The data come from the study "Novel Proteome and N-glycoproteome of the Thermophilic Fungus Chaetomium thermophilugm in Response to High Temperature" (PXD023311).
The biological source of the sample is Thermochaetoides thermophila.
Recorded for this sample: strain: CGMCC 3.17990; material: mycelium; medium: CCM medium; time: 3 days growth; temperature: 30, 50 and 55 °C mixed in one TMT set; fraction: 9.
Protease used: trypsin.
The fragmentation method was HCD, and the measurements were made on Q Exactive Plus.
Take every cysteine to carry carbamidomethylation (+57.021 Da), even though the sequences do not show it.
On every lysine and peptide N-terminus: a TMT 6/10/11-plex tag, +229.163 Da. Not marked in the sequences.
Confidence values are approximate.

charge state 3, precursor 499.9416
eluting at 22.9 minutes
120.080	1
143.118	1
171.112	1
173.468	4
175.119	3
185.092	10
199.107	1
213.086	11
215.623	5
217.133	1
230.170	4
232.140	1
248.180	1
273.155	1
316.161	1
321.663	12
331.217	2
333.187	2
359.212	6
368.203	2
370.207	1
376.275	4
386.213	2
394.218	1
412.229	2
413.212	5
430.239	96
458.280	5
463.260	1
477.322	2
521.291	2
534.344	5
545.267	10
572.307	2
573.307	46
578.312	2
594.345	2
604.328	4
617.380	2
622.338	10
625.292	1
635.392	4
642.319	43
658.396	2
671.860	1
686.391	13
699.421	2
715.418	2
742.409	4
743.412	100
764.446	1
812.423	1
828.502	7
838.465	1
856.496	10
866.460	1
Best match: EVDIGIPDPTGR (99%)
PTMs: only the fixed ones
Molecular formula: C62[13C]4H109N16[15N]O22
Backbone bonds with an ion: 11 of 11
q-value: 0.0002
Protein match: Putative cell division control protein (CTHT_0027280, G0S6Y2)
Taxon: Chaetomium thermophilum
Observed mass: 1496.803 Da
Residues whose order the peaks leave open: none
Explained peaks: [(743.412, "b5"), (430.239, "y4"), (573.307, "b3"), (642.319, "y6"), (686.391, "b4"), (321.663, "y6++"), (213.086, "int(PD)"), (185.092, "int(PD-CO)"), (545.267, "y5"), (856.496, "b6"), (828.502, "a6"), (359.212, "b1"), (215.623, "y4++"), (458.280, "b2"), (413.212, "y4-NH3"), (230.170, "tag ion"), (175.119, "y1"), (412.229, "y4-H2O"), (333.187, "y3"), (331.217, "a1"), (715.418, "a5"), (658.396, "a4"), (625.292, "y6-NH3"), (143.118, "int(IG-CO)"), (199.107, "int(PT)"), (232.140, "y2"), (316.161, "y3-NH3"), (463.260, "y9++"), (171.112, "int(IG)"), (812.423, "y8")]